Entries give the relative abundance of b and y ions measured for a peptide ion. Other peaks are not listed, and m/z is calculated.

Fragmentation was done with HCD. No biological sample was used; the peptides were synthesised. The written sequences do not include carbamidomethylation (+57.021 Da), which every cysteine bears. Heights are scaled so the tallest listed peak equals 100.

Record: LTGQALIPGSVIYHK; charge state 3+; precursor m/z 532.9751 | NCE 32
• 147.113 / 5 y1
• 215.139 / 16 b2
• 284.172 / 14 y2
• 373.713 / 1 y6^2
• 400.219 / 5 b4
• 447.235 / 17 y3
• 450.751 / 98 y8^2
• 471.256 / 31 b5
• 507.293 / 5 y9^2
• 560.319 / 12 y4
• 584.340 / 26 b6
• 659.388 / 4 y5
• 697.424 / 5 b7
• 746.420 / 8 y6
• 803.441 / 21 y7
• 900.494 / 100 y8
• 1013.578 / 7 y9
• 1126.662 / 3 y10
• 1197.699 / 2 y11

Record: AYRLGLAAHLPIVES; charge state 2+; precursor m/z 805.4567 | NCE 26
• 334.161 / 11 y3
• 477.269 / 32 b9^2
• 533.811 / 58 b10^2
• 544.298 / 84 y5
• 582.338 / 26 b11^2
• 638.880 / 84 b12^2
• 657.382 / 11 y6
• 688.406 / 84 y13^2
• 745.436 / 5 b7
• 752.935 / 89 b14^2
• 816.473 / 11 b8
• 953.532 / 21 b9
• 1066.616 / 100 b10

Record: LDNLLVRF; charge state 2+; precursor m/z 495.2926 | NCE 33
• 166.086 / 100 y1
• 229.118 / 26 b2
• 322.187 / 23 y2
• 343.161 / 29 b3
• 421.256 / 28 y3
• 438.751 / 46 y7^2
• 534.340 / 61 y4
• 647.424 / 27 y5
• 761.467 / 54 y6
• 876.494 / 46 y7

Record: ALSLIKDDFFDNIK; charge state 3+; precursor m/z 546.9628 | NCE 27
• 147.113 / 5 y1
• 185.128 / 20 b2
• 260.197 / 2 y2
• 272.160 / 3 b3
• 318.671 / 2 y5^2
• 374.240 / 4 y3
• 489.267 / 7 y4
• 571.280 / 9 y9^2
• 627.822 / 16 y10^2
• 636.335 / 9 y5
• 684.364 / 8 y11^2
• 727.880 / 100 y12^2
• 783.404 / 3 y6
• 784.422 / 5 y13^2
• 856.477 / 2 b8
• 898.430 / 2 y7
• 1003.546 / 1 b9
• 1013.457 / 7 y8
• 1141.552 / 5 y9
• 1254.636 / 1 y10

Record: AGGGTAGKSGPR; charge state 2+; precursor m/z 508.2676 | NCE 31
• 129.066 / 9 b2
• 175.119 / 6 y1
• 186.087 / 5 b3
• 243.109 / 9 b4
• 272.172 / 4 y2
• 301.174 / 2 y6^2
• 329.193 / 14 y3
• 336.693 / 10 y7^2
• 344.156 / 10 b5
• 387.217 / 17 y8^2
• 415.194 / 6 b6
• 415.728 / 26 y9^2
• 416.225 / 45 y4
• 444.238 / 69 y10^2
• 472.215 / 1 b7
• 472.749 / 100 y11^2
• 544.320 / 13 y5
• 600.310 / 3 b8
• 601.342 / 80 y6
• 672.379 / 64 y7
• 687.342 / 3 b9
• 744.363 / 1 b10
• 773.426 / 19 y8
• 830.448 / 8 y9
• 887.469 / 13 y10
• 944.491 / 7 y11

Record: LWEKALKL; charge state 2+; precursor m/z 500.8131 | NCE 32
• 132.102 / 40 y1
• 260.197 / 42 y2
• 300.171 / 58 b2
• 373.281 / 11 y3
• 435.266 / 11 b7^2
• 444.271 / 57 y7^2
• 572.413 / 30 y5
• 628.345 / 54 b5
• 701.456 / 100 y6
• 741.429 / 25 b6
• 887.535 / 71 y7

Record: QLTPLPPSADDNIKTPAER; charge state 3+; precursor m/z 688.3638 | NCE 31
• 175.119 / 6 y1
• 242.150 / 11 b2
• 343.198 / 8 b3
• 472.251 / 6 y4
• 522.278 / 1 y9^2
• 573.299 / 6 y5
• 615.310 / 2 y11^2
• 658.826 / 2 y12^2
• 701.394 / 4 y6
• 707.352 / 14 y13^2
• 755.878 / 100 y14^2
• 812.420 / 3 y15^2
• 860.947 / 8 y16^2
• 911.471 / 6 y17^2
• 928.521 / 2 y8
• 968.013 / 1 y18^2
• 1043.548 / 2 y9
• 1413.697 / 3 y13
• 1510.750 / 2 y14

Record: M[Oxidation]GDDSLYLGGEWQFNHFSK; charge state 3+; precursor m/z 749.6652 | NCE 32
• 147.113 / 31 y1
• 205.064 / 49 b2
• 234.145 / 73 y2
• 320.091 / 37 b3
• 381.213 / 54 y3
• 435.118 / 25 b4
• 518.272 / 60 y4
• 522.150 / 19 b5
• 547.264 / 37 y8^2
• 611.786 / 8 y9^2
• 632.315 / 69 y5
• 635.234 / 18 b6
• 640.296 / 20 y10^2
• 668.807 / 57 y11^2
• 725.349 / 50 y12^2
• 779.383 / 100 y6
• 806.881 / 38 y13^2
• 863.423 / 13 y14^2
• 907.442 / 69 y7
• 964.452 / 11 y16^2
• 1093.521 / 65 y8
• 1154.467 / 10 b11
• 1222.564 / 18 y9
• 1279.585 / 20 y10
• 1336.607 / 98 y11
• 1449.691 / 35 y12
• 1612.754 / 11 y13

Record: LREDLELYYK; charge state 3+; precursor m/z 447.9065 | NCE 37
• 147.113 / 21 y1
• 257.635 / 5 b4^2
• 270.192 / 5 b2
• 310.176 / 36 y2
• 399.235 / 5 b3
• 473.239 / 17 y3
• 514.262 / 100 b4
• 586.324 / 10 y4
• 627.346 / 19 b5
• 715.366 / 3 y5
• 756.389 / 14 b6

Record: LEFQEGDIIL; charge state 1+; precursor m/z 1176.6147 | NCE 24
• 518.261 / 6 b4
• 647.304 / 13 b5
• 659.361 / 8 y6
• 704.325 / 4 b6
• 787.420 / 5 y7
• 819.352 / 40 b7
• 932.436 / 100 b8
• 934.488 / 12 y8
• 1045.520 / 57 b9

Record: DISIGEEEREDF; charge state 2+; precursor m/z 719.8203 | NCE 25
• 166.086 / 6 y1
• 229.118 / 27 b2
• 281.113 / 6 y2
• 316.150 / 30 b3
• 410.156 / 1 y3
• 429.234 / 3 b4
• 486.256 / 3 b5
• 505.707 / 2 y8^2
• 562.249 / 12 y9^2
• 566.257 / 6 y4
• 605.765 / 20 y10^2
• 615.298 / 2 b6
• 637.281 / 3 b11^2
• 695.299 / 9 y5
• 824.342 / 15 y6
• 953.385 / 13 y7
• 1010.406 / 100 y8
• 1029.485 / 2 b9
• 1123.490 / 17 y9
• 1158.527 / 3 b10
• 1210.522 / 28 y10
• 1273.554 / 3 b11